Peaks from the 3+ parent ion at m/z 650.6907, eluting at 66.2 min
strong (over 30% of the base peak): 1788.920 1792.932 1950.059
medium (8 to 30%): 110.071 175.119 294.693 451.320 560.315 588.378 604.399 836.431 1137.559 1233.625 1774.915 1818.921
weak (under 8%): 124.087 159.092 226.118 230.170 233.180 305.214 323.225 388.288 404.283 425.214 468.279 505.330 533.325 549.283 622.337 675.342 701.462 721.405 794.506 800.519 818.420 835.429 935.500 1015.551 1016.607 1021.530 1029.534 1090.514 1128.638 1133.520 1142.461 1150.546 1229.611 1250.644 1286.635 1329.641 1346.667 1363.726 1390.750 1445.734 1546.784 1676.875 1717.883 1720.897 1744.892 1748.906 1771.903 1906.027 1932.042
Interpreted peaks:
* 175.12 = y(1) +R
* 560.32 = y(5)
* 675.34 = y(6) +D
* 1150.55 = y(11)
* 1346.67 = y(13) +PV
* 1445.73 = y(14) +V
* 1546.78 = y(15) +T
* 404.28 = b(1) +(tmtpro)-V
* 505.33 = b(2) +T
* 604.40 = b(3) +V
* 800.52 = b(5) +PV
* 1390.75 = b(11)
* 1676.88 = b(14) +GQT
* 1133.52 = y(11)-NH3
* 1329.64 = y(13)-NH3
* 1950.06 = prec
* 305.21 = whole tag
Peptide call: (tmtpro)-VTVPVPAGVEDGQTVR with a sodium ion in place of a proton (+21.982 Da) (unlocalised), probability 90%
Observed mass: 1949.050 Da

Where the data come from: The origin of the sample is Rattus norvegicus. The sample: material: hippocampus; time: aged (70 weeks old at start); tmt mix: ethanol gavage and water gavage rats; fraction: 24. Peptides were generated by digestion with trypsin. The mass spectrometer used for acquisition was Q Exactive HF.